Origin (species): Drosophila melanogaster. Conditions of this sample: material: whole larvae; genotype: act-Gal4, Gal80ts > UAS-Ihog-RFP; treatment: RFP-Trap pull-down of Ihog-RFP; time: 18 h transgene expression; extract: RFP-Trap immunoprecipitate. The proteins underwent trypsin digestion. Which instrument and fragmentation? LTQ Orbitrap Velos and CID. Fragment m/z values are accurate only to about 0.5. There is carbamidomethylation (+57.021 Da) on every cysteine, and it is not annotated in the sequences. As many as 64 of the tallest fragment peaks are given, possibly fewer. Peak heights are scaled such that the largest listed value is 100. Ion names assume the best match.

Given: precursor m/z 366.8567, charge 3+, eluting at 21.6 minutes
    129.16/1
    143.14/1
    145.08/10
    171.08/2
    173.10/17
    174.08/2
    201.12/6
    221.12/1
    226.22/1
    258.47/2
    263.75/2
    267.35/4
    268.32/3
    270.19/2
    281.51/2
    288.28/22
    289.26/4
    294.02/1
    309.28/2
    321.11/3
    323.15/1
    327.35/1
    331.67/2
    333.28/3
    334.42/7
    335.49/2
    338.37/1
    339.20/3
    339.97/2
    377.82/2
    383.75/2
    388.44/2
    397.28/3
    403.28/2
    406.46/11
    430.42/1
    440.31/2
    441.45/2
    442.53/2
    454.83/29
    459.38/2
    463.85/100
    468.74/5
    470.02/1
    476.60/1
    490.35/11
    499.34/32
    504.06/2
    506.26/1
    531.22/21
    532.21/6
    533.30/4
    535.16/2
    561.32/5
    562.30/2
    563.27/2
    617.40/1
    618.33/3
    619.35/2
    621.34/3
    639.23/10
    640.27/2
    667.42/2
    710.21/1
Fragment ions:
288.28  y2+ +LR
309.28  y5++ +TID
377.82  y6++ +H
463.85  y8++ +DG
499.34  y9++ +A
173.10  b2+ +TA
454.83  y8-H2O++
490.35  y9-H2O++
145.08  a2+ or y2++
406.46  y7++ or b8++
Possible peptides: {"TADGHTIDLR": "99%"}
PTMs: none
Matched intensity: 61%
Source protein: Larval serum protein 1 beta chain (Lsp1beta, P11996)
Protein positions: 414-423
Organism: Drosophila melanogaster